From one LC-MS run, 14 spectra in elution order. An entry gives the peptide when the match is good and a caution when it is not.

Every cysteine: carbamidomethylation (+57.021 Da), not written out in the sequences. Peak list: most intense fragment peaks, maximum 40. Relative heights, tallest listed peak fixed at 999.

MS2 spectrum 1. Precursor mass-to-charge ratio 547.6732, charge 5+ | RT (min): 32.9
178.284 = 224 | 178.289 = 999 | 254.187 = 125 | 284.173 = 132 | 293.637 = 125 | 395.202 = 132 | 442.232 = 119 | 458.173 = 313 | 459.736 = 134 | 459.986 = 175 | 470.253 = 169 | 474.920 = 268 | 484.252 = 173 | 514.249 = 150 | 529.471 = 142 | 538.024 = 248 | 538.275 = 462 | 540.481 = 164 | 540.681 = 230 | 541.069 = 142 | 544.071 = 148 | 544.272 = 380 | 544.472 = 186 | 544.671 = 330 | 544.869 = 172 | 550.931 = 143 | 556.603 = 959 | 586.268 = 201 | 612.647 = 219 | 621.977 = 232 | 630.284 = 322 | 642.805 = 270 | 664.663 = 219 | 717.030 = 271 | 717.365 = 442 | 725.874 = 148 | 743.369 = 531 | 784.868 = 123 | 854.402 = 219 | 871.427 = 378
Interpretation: M[Oxidation]E[Dehydrated]AAGKPTDKPNLVCGPVQICWHK [very low, 25%]; or M[Oxidation]EAAGKPT[Dehydrated]DKPNLVCGPVQICWHK [very low, 5%]; or M[Oxidation]EAAGKPTD[Dehydrated]KPNLVCGPVQICWHK [very low, 5%]; or anything else [medium, 65%]
Too few site-determining ions to place the modification firmly.
Peak assignments for the leading candidate:
  284.17 y2
  293.64 b6 2+
  442.23 KPTD internal
  458.17 b5
  470.25 y3
  484.25 b14 3+
  514.25 b10 2+
  544.07 p-H2O 5+
  544.27 p-NH3 5+
  544.47 p-NH3 5+ iso1
  544.67 p-NH3 5+ iso2
  544.87 p-NH3 5+ iso3
  556.60 b16 3+
  586.27 b6
  621.98 b18 3+
  630.28 y4
  642.81 y10 2+
  664.66 b19 3+
  717.03 y18 3+
  717.37 b14-NH3 2+
  725.87 b14 2+
  743.37 y5
  854.40 y6-NH3
  871.43 y6

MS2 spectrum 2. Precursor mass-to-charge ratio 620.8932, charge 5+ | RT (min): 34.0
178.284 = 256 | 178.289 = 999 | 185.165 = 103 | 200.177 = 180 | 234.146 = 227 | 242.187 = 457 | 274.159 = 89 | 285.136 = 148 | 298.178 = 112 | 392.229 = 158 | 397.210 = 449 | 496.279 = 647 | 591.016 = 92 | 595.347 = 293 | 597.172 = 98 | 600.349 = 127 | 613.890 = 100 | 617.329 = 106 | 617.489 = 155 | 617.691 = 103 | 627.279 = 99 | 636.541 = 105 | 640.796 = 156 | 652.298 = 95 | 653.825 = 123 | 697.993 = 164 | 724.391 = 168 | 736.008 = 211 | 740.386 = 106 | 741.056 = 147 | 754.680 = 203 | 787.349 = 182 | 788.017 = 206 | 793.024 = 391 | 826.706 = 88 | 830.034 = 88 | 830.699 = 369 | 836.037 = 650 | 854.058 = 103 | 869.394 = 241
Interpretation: FHNGNLPLHEN[Deamidated]GM[Oxidation]QIHAYNGDEVVYSK [very low, 30%]; or FHN[Deamidated]GNLPLHENGM[Oxidation]QIHAYNGDEVVYSK [very low, 25%]; or FHNGNLPLHENGM[Oxidation]QIHAYN[Deamidated]GDEVVYSK [very low, 15%]; or FHNGN[Deamidated]LPLHENGM[Oxidation]QIHAYNGDEVVYSK [very low, 5%]; or anything else [very low, 25%]
Too few site-determining ions to place the modification firmly.
Peak assignments for the leading candidate:
  234.15 y2
  285.14 b2
  298.18 y5 2+
  397.21 y3
  496.28 y4
  595.35 y5
  617.49 p-NH3 5+
  617.69 p-NH3 5+ iso1
  724.39 y6
  754.68 b20 3+
  793.02 b21 3+
  836.04 b22 3+

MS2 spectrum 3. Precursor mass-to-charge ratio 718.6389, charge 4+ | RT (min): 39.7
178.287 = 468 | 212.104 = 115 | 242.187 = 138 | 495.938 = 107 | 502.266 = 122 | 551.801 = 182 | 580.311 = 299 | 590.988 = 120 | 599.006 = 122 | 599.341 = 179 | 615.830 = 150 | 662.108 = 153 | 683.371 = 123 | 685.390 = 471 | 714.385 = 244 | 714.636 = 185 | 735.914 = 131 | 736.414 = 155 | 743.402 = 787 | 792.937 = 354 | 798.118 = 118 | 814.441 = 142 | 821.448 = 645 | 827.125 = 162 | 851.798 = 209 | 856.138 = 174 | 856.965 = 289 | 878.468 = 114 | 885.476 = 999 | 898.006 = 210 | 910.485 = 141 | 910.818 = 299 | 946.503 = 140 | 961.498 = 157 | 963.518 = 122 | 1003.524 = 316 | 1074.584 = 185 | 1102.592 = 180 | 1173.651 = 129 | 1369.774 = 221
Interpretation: unidentified

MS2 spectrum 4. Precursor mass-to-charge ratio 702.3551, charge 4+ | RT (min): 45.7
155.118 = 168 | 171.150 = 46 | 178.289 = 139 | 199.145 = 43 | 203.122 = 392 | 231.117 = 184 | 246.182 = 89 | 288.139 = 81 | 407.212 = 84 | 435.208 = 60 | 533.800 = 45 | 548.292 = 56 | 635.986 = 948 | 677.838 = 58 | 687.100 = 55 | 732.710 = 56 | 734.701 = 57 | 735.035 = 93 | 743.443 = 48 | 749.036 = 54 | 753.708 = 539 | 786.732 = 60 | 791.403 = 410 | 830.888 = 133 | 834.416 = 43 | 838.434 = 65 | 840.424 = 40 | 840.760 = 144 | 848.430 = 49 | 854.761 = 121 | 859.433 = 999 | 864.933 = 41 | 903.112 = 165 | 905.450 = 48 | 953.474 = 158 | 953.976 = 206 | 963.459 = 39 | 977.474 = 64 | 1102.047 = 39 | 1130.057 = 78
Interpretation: VMGFIGGTSDRPAPISDKE[Methyl]VDAIM[Oxidation]NR [very low, 20%]; or VMGFIGGTSDRPAPISDKEVD[Methyl]AIM[Oxidation]NR [very low, 10%]; or anything else [medium, 70%]
Too few site-determining ions to place the modification firmly.
Peak assignments for the leading candidate:
  203.12 a2
  231.12 b2
  288.14 b3
  407.21 a4
  435.21 b4
  548.29 b5
  734.70 y20 3+
  735.04 y20 3+ iso1
  753.71 y21 3+
  791.40 y22 3+
  834.42 y7
  840.42 y23 3+
  859.43 y24 3+
  903.11 y25 3+
  977.47 y8
  1130.06 y21 2+

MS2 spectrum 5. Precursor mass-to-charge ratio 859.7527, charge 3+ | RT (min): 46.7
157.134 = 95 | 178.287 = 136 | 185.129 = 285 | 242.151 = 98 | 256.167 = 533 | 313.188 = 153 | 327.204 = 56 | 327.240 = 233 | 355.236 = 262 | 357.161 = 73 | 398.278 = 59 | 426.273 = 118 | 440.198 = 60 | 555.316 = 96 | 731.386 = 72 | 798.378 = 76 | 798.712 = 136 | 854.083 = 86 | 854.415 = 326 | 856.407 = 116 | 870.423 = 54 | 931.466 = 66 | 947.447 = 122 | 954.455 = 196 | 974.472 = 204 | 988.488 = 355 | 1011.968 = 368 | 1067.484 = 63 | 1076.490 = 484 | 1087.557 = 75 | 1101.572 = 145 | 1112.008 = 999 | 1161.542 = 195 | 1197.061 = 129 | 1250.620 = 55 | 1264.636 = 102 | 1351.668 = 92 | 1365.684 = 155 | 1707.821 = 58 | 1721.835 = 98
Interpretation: not identified

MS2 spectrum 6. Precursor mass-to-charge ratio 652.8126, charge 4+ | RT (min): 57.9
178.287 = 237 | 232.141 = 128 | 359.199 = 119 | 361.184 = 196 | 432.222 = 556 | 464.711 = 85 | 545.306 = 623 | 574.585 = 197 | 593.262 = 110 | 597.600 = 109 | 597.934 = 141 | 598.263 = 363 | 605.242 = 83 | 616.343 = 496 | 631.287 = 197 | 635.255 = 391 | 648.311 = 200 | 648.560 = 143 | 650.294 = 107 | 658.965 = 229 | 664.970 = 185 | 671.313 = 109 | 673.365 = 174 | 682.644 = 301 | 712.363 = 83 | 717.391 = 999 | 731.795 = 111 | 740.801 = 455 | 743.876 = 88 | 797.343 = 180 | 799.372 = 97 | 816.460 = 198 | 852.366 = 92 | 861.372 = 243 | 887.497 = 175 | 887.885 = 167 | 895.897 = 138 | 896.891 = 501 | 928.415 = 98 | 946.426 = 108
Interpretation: ERQEQQEQEAAELQAVTAIAEGR plus an aluminium ion in place of three protons (+23.958 Da), site not determined [fairly high, 90%]
From protein: DNA-directed RNA polymerase subunit omega (rpoZ, P0A802)
Peak assignments:
  232.14 y2
  359.20 y7 2+
  361.18 y3
  432.22 y4
  464.71 b7 2+
  545.31 y5
  593.26 b9 2+
  616.34 y6
  648.31 p-H2O 4+
  648.56 p-NH3 4+
  671.31 b5
  712.36 y14 2+
  717.39 y7
  731.80 b12-H2O 2+
  740.80 b12 2+
  797.34 b13 2+
  799.37 b6
  816.46 y8
  852.37 b14-H2O 2+
  861.37 b14 2+
  887.50 y9
  887.89 b15-H2O 2+
  896.89 b15 2+
  928.42 b7
  946.43 b16 2+

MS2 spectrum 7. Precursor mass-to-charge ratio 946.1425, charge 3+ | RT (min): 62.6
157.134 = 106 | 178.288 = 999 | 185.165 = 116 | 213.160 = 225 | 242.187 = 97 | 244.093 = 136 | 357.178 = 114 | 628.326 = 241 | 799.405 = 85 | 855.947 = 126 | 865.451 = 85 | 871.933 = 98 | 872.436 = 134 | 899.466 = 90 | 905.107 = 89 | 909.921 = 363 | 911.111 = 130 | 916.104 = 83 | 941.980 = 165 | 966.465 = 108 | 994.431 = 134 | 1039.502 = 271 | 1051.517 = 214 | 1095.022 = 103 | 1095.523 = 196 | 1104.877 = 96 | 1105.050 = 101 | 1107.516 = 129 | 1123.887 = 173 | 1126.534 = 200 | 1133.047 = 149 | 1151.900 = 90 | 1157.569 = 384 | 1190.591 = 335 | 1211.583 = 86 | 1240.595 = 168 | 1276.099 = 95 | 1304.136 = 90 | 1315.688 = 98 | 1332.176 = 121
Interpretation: E[Methyl]ALEKAEEAGVDLVEISPNAEPPVCR [very low, 15%]; or EALE[Methyl]KAEEAGVDLVEISPNAEPPVCR [very low, 15%]; or anything else [medium, 70%]
Too few site-determining ions to place the modification firmly.
Peak assignments for the leading candidate:
  357.18 EAGV internal
  628.33 y5
  799.41 b15 2+
  855.95 b16 2+
  899.47 b17 2+
  1039.50 y9
  1105.05 b21 2+
  1126.53 y10
  1190.59 y22 2+

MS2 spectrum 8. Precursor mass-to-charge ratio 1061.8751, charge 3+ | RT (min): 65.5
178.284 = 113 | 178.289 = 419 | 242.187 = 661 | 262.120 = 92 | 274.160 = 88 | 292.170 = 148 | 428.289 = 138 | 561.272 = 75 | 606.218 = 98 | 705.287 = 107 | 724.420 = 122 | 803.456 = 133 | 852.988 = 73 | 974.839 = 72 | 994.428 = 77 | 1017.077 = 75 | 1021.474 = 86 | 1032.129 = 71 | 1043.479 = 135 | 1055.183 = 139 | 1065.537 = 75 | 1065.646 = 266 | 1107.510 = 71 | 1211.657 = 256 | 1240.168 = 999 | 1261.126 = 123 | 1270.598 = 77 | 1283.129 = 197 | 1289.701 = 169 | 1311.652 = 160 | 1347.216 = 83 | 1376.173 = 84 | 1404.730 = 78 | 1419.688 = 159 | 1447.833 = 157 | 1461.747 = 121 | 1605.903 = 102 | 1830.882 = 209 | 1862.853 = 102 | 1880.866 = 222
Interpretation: NFNDDVGPYEQSLVGTPVADPNKPLE[Methyl]VVR [very low, 30%]; or anything else [medium, 70%]
Peak assignments:
  262.12 b2
  606.22 b5
  705.29 b6
  724.42 y13 2+
  803.46 y15 2+
  852.99 y16 2+
  974.84 y27 3+
  1017.08 y19 2+
  1065.65 y9
  1211.66 y22 2+
  1240.17 y23 2+
  1289.70 y24 2+
  1347.22 y25 2+
  1404.73 y26 2+
  1447.83 y13
  1461.75 y27 2+
  1605.90 y15

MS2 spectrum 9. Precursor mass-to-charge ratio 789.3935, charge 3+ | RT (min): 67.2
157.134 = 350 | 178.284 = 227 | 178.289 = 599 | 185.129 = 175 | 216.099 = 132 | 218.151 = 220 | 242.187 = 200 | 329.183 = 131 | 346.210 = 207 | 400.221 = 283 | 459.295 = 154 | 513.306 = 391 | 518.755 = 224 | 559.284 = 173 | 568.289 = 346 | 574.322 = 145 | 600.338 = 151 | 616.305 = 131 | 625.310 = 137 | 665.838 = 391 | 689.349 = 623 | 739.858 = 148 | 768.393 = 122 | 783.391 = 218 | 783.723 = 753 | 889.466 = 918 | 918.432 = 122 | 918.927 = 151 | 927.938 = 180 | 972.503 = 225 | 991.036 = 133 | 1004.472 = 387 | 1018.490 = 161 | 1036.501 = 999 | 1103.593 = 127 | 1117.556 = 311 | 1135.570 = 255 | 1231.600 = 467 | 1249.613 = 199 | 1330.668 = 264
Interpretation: LASQLSGW[Dioxidation]ELNVM[Oxidation]TVDDLQAK [medium, 70%]; or anything else [very low, 30%]
Peak assignments:
  157.13 a2
  185.13 b2
  216.10 SQ internal
  218.15 y2
  329.18 y3-NH3
  346.21 y3
  400.22 b4
  459.30 y4
  513.31 b5
  518.76 y9 2+
  559.28 y10-H2O 2+
  568.29 y10 2+
  574.32 y5
  600.34 b6
  616.31 y11-H2O 2+
  625.31 y11 2+
  689.35 y6
  783.39 p-H2O 3+
  783.72 p-NH3 3+
  889.47 y8
  918.43 y16-H2O 2+
  918.93 y16-NH3 2+
  972.50 y9-CH4SO
  1004.47 b9
  1018.49 y9-H2O
  1036.50 y9
  1117.56 b10
  1135.57 y10
  1231.60 b11
  1249.61 y11
  1330.67 b12

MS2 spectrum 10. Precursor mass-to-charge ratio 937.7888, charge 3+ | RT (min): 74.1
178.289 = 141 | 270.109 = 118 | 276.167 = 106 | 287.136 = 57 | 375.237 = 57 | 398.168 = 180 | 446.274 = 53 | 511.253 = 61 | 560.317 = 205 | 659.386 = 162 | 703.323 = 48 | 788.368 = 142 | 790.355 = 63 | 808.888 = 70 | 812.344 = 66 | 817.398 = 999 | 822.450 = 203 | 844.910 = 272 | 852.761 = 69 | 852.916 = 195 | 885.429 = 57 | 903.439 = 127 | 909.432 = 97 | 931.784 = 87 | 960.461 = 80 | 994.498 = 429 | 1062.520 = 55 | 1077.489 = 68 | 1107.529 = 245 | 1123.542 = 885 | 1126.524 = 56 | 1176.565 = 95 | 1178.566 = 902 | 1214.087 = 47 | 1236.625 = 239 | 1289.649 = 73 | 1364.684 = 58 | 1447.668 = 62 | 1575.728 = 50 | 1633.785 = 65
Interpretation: no confident match

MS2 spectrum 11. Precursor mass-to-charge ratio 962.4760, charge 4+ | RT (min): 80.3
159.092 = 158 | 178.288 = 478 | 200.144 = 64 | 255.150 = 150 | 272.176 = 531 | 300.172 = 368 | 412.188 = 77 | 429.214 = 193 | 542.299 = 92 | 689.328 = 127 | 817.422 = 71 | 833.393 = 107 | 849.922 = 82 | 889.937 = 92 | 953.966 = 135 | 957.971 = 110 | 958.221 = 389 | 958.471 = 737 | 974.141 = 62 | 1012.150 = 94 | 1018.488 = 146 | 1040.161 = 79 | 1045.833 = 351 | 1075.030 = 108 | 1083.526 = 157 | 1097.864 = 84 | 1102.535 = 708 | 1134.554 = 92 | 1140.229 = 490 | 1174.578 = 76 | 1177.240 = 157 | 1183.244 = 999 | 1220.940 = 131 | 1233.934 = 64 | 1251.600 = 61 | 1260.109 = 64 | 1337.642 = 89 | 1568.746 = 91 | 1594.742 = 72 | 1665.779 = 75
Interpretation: WLELGLTDEE[Methyl]KQNQLEQLAEQYDELKHEFEK [very low, 35%]; or WLELGLTDE[Methyl]EKQNQLEQLAEQYDELKHEFEK [very low, 35%]; or WLELGLTD[Methyl]EEKQNQLEQLAEQYDELKHEFEK [very low, 15%]; or anything else [very low, 15%]
Too few site-determining ions to place the modification firmly.
Peak assignments for the leading candidate:
  159.09 imm W
  272.18 a2
  300.17 b2
  429.21 b3
  542.30 b4
  689.33 y5
  817.42 y6
  833.39 y13 2+
  849.92 b14 2+
  889.94 y14 2+
  953.97 y15 2+
  957.97 p-H2O 4+
  958.22 p-NH3 4+
  958.47 p-NH3 4+ iso1
  1012.15 y24 3+
  1018.49 y16 2+
  1045.83 y25 3+
  1075.03 y17 2+
  1083.53 y26 3+
  1102.54 y27 3+
  1140.23 y28 3+
  1174.58 y9
  1183.24 y29 3+
  1220.94 y30 3+
  1251.60 y20-NH3 2+
  1260.11 y20 2+
  1337.64 y10
  1594.74 y12
  1665.78 y13

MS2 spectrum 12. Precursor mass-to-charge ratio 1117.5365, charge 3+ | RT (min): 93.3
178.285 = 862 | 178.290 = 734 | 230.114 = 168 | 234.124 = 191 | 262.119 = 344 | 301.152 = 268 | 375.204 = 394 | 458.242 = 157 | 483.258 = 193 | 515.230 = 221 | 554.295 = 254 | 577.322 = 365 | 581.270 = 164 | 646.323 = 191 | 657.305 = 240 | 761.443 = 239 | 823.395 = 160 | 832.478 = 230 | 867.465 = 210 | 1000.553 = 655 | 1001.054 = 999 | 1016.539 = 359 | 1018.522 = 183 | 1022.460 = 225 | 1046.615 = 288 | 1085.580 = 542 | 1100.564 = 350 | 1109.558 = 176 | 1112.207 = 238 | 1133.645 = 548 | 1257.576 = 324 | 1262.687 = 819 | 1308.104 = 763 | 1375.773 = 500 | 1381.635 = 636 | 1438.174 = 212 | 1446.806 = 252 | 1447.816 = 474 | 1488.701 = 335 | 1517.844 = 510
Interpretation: NFITLFTGN[Deamidated]ETSDTWFNAAIAM[Oxidation]NKPWSEK [very low, 30%]; or NFITLFTGNETSDTWFNAAIAM[Oxidation]N[Deamidated]KPWSEK [very low, 25%]; or NFITLFTGNETSDTWFN[Deamidated]AAIAM[Oxidation]NKPWSEK [very low, 25%]; or anything else [very low, 20%]
Too few site-determining ions to place the modification firmly.
Peak assignments for the leading candidate:
  234.12 a2
  262.12 b2
  375.20 b3
  458.24 b4-H2O
  646.32 y5
  1257.58 y22 2+
  1308.10 y23 2+
  1381.64 y24 2+
  1438.17 y25 2+
  1488.70 y26 2+

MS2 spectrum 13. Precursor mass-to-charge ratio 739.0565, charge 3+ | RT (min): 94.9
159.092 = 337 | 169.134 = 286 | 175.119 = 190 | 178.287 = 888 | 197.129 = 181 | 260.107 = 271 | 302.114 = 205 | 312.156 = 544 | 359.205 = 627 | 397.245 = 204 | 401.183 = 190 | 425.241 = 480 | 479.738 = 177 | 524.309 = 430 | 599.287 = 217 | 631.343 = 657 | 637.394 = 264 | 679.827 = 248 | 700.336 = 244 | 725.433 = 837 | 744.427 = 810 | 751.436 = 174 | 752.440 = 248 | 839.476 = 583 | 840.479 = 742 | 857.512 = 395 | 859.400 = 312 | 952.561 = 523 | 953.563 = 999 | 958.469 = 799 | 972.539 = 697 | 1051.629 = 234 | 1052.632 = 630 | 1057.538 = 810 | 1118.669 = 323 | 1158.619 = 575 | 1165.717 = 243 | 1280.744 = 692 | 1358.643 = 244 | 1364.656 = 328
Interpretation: MVEREE[Methyl]AVVWDILDEVIR [very low, 10%]; or MVE[Methyl]REEAVVWDILDEVIR [very low, 10%]; or MVERE[Methyl]EAVVWDILDEVIR [very low, 10%]; or MVER[Methyl]EEAVVWDILDEVIR [very low, 5%]; or anything else [medium, 65%]
Too few site-determining ions to place the modification firmly.
Peak assignments for the leading candidate:
  159.09 imm W
  175.12 y1
  401.18 VWD internal
  479.74 b8 2+
  631.34 y5
  679.83 b11 2+
  744.43 y6
  840.48 y7-NH3
  857.51 y7
  859.40 b7
  958.47 b8
  972.54 y8
  1057.54 b9
  1158.62 y9
  1358.64 b11

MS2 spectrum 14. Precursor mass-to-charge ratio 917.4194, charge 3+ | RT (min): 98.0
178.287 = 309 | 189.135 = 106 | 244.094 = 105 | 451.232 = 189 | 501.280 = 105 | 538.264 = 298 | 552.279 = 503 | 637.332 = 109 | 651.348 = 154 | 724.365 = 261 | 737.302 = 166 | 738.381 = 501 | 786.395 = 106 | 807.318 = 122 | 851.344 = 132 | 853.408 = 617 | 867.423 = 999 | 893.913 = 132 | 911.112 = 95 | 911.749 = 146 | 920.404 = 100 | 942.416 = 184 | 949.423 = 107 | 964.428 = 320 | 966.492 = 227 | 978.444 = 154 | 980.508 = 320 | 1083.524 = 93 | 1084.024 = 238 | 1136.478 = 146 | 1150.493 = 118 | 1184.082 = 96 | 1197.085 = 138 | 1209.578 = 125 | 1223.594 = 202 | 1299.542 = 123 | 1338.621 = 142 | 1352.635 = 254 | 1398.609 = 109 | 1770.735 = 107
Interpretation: YEDESLNLGDYVEDQIESVTFDR[Methyl] [medium, 70%]; or YEDESLNLGDYVEDQIESVTFD[Methyl]R [very low, 20%]
Too few site-determining ions to place the modification firmly.
From protein: Transcription termination/antitermination protein NusA (nusA, P0AFF8)
Peak assignments for the leading candidate:
  189.14 y1
  244.09 DQ internal
  451.23 y3
  552.28 y4
  651.35 y5
  737.30 b6
  738.38 y6
  851.34 b7
  867.42 y7
  893.91 y15 2+
  911.75 p-NH3 3+
  964.43 b8
  980.51 y8
  1136.48 b10
  1223.59 y10
  1299.54 b11
  1352.64 y11
  1398.61 b12
  1770.74 b15

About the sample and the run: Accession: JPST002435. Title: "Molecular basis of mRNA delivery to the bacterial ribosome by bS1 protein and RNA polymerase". Organism(s): Escherichia coli. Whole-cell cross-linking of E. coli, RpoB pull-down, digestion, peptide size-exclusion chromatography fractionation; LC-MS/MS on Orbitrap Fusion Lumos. The sample: fraction: peptide SEC fraction 7. Peptides were produced with trypsin as the protease. Fragmentation: HCD; instrument: Orbitrap Fusion Lumos.